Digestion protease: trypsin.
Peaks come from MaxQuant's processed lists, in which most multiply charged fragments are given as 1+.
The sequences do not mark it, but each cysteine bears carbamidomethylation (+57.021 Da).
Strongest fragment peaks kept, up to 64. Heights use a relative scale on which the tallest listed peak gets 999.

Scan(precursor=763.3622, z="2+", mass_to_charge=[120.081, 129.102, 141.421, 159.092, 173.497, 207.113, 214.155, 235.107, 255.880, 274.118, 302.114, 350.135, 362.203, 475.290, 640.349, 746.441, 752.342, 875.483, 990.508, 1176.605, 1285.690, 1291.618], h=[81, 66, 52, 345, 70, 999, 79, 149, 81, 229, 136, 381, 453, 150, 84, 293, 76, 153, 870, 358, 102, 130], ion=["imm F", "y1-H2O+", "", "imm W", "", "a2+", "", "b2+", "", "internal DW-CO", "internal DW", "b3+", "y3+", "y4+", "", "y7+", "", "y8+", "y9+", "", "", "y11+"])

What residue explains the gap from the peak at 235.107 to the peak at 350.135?
The spacing comes out at 115.028. That corresponds to aspartate (D), residue mass 115.027.

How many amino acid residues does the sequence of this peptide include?
It contains 13 residues.

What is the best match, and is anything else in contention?
1. SFDWDEGTLLSQK (99%)

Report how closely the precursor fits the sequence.
Referenced to the computed m/z of 763.3621, the error is +0.1 ppm.

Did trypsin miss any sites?
None were missed.

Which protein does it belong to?
CDK5 and ABL1 enzyme substrate 2 isoform X1 (LOC113493470, A0A7E5VG38, Trichoplusia ni), residues 343 to 355.

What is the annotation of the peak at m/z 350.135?
m/z 350.135, ion b3+, the first 3 residues (SFD), charge 1+.